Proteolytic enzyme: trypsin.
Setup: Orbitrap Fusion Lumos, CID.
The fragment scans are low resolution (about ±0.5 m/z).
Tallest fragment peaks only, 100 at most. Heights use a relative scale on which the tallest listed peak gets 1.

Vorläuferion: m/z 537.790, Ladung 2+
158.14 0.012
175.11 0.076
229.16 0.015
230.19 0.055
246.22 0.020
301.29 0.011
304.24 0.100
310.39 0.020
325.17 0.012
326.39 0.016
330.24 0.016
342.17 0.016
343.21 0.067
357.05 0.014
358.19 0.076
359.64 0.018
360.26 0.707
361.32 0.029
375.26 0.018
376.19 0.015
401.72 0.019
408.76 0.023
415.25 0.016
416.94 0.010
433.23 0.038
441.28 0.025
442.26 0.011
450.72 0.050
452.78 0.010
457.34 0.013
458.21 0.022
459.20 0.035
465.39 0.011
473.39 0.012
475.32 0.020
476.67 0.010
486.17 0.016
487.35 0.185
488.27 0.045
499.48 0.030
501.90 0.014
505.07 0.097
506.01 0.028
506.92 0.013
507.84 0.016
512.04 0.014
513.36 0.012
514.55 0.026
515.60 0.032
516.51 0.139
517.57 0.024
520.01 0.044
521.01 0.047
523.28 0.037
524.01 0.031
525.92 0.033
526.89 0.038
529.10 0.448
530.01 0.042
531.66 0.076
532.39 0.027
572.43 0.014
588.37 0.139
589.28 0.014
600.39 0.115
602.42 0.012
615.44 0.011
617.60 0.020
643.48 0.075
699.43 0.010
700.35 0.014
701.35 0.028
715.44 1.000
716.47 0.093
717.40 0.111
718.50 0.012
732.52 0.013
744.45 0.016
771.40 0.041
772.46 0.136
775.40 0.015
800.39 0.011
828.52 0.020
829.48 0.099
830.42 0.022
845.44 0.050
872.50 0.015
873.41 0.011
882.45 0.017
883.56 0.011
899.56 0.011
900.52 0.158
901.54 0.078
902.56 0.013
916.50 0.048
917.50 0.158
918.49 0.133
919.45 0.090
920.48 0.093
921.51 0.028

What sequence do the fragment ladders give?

The precursor, m/z 537.790 with charge state 2+, has neutral mass 1073.565 Da.

y series read C-terminus first; origin at water plus a proton (19.018):
y1 175.11: +156.09 = R
y3 360.26: +185.15 = a gap that may be A + N, or G + Q (this step gives no order)
y4 475.32: +115.06 = D
y5 588.37: +113.05 = L/I
y6 717.40: +129.03 = E
From the final y ion to the full peptide (MH+): 357.17 = Q with the terminal +229.16

From a start of one proton (1.007), the b ions read from the N-terminal end:
b1 358.19: +357.18 = Q with the terminal +229.16
b2 487.35: +129.16 = E
b3 600.39: +113.04 = L/I
b4 715.44: +115.05 = D
b5 829.48: +114.04 = N
b6 900.52: +71.04 = A
What is left from the last b ion to MH+ less water: 156.04 = R

Match: [TMT6plex]-QEIDNAR, calculated mass 1073.567 Da. Telling L from I takes more than these masses.

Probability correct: 99%
Peak labels: y1 at 175.11, y3 at 360.26, y4 at 475.32, y5 at 588.37, y6 at 717.40, b1 at 358.19, b2 at 487.35, b3 at 600.39, b4 at 715.44, b5 at 829.48, b6 at 900.52, y3-NH3 at 343.21, y4-NH3 at 458.21, parent-H2O^2+ at 529.10, y3 iso1 at 361.32, b2 iso1 at 488.27, y5 iso1 at 589.28, b4 iso1 at 716.47, y6 iso1 at 718.50, b5 iso1 at 830.42, b6 iso1 at 901.54